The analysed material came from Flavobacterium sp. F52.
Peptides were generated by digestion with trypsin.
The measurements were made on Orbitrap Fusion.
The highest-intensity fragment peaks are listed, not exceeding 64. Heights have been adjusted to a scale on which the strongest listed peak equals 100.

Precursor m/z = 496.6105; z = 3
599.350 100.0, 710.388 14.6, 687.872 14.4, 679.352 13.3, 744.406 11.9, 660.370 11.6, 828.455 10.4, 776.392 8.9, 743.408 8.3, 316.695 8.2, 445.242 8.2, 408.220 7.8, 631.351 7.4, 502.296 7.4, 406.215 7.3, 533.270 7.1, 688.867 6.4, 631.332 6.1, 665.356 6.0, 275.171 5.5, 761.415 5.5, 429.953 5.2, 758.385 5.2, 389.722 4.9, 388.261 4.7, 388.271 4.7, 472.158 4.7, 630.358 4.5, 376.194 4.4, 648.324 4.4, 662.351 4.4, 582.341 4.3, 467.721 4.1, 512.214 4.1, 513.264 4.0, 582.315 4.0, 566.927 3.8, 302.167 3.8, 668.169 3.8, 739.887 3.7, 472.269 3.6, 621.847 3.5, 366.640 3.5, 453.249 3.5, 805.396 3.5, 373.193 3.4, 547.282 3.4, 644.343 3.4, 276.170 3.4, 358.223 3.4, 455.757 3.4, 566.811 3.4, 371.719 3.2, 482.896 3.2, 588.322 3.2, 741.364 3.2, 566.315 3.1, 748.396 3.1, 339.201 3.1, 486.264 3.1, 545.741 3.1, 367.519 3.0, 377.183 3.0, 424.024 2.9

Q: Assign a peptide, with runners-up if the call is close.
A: IDKFGVTQPNIQK (near certain)

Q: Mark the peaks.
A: y2 at 275.171, int(KF) at 276.170, b3-H2O at 339.201, y7-NH3^2 at 406.215, b8^2 at 445.242, y8-NH3^2 at 455.757, b4-H2O at 486.264, y4 at 502.296, y10^2 at 566.315, y5 at 599.350, y11-NH3^2 at 621.847, y11^2 at 630.358, b6 at 660.370, b12-H2O^2 at 662.351, y12-NH3^2 at 679.352, y12^2 at 687.872, y6-NH3 at 710.388, b7-H2O at 743.408, b7 at 761.415, y7 at 828.455

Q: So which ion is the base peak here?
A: m/z 599.350 corresponds to y5, i.e. the last 5 residues (PNIQK), charge 1+.

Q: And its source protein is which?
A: Multifunctional fusion protein (secD, A0ABY0LKE6, Flavobacterium anhuiense), residues 194 to 206.